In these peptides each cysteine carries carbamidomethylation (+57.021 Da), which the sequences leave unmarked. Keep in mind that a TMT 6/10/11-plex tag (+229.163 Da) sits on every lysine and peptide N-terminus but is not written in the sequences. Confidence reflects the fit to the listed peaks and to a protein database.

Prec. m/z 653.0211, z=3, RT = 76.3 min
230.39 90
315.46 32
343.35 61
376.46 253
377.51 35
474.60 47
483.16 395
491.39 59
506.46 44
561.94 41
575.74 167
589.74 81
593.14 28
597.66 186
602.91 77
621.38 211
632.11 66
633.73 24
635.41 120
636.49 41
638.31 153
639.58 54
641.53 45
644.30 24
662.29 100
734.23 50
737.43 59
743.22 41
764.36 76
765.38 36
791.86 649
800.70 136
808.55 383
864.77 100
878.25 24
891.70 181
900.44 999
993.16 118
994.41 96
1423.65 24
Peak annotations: y1 +K 376.46, y2 +D 491.39, y3 +F 638.31, y4 +V 737.43, y5 +A 808.55, y6++ +R 483.16, y8++ +ND 597.66, y9++ +E 662.29, b1 +I 343.35, b2 +Y 506.46, b3 +E 635.41, b4 +E 764.36, b7++ +NDR 575.74, b10++ +AVF 734.23, b11++ +D 791.86, y3-NH3 621.38, a1 315.46, y1 M+1 377.51, b3 M+1 636.49, b4 M+1 765.38
Putative peptide: IYEENDRAVFDK
Match probability: 0.99
Mods: only the fixed ones
Theoretical neutral mass: 1956.0358 Da
Explained intensity: 58%
Cleavages seen: 10 of 11
Protein match: Secretogranin-3 (SCG3, Q8WXD2)
Position in protein: 159-170
Residues whose order the peaks leave open: N5-D6

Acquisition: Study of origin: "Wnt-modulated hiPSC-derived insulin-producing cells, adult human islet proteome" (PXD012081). Sample origin: Homo sapiens. Sample conditions: run type: fraction series; material: hiPSC-derived pancreatic endocrine cells and adult pancreatic islets (mixed in TMT pool); extract: basic pH reversed-phase peptide fraction. Protease: trypsin. Spectra from Orbitrap Fusion, fragmentation method CID. Fragment tolerance: 0.5 m/z.